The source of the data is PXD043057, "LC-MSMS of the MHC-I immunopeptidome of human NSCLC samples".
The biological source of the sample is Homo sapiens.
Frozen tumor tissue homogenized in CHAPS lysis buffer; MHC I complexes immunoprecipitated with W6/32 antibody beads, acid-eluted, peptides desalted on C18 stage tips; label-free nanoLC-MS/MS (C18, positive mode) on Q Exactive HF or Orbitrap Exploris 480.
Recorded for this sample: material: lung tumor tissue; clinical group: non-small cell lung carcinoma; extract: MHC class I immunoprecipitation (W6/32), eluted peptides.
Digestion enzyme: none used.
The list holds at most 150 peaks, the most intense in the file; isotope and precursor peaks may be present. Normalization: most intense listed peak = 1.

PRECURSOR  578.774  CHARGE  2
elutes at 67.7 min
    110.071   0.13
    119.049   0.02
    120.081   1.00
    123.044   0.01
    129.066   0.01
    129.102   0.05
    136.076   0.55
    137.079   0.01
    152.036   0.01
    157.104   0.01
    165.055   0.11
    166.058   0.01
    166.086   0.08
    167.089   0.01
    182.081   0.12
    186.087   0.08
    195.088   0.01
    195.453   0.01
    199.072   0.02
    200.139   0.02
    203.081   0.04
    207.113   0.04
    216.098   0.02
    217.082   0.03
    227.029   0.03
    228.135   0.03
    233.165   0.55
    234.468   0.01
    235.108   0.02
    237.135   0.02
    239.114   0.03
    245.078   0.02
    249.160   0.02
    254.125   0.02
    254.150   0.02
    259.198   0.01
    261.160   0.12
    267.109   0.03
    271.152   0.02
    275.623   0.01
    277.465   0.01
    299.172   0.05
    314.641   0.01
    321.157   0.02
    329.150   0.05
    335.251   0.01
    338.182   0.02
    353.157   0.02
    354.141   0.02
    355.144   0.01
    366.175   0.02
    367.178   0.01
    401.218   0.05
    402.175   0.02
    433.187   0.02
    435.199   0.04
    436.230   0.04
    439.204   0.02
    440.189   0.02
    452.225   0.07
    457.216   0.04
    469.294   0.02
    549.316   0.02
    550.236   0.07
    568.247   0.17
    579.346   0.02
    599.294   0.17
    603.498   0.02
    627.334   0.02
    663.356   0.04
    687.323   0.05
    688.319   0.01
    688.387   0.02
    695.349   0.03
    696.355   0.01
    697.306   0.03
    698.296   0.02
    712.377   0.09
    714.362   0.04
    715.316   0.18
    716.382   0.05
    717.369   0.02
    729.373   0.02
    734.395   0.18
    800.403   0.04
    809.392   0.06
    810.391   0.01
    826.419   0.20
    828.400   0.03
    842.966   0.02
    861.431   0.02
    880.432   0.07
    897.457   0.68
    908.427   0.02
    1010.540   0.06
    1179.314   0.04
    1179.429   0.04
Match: HTNSQFLYF, 99%
Modifications: none | Explained intensity: 38% | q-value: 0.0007 | Protein match: Mineralocorticoid receptor (NR3C2, P08235) | Measured neutral mass: 1155.533 Da | Order taken from the database: H1-T2
Fragment assignments:
120.081 → immonium F
136.076 → immonium Y
715.316 → b_6
568.247 → b_5
110.071 → immonium H
166.086 → y_1
550.236 → b_5-H2O
687.323 → a_6
329.150 → y_2
800.403 → a_7
239.114 → b_2
697.306 → b_6-H2O
828.400 → b_7
440.189 → b_4
353.157 → b_3
698.296 → b_6-NH3
275.623 → b_5-H2O++
167.089 → y_1 13C
137.079 → immonium Y 13C
Looks chimeric with: FIANLFNRY, 2+, precursor 579.31. Ions: y_1 182.081, b_2 261.160, y_2 338.182, y_3 452.225, y_4 599.294, y_5 712.377, y_6 826.419, y_7 897.457, y_8 1010.540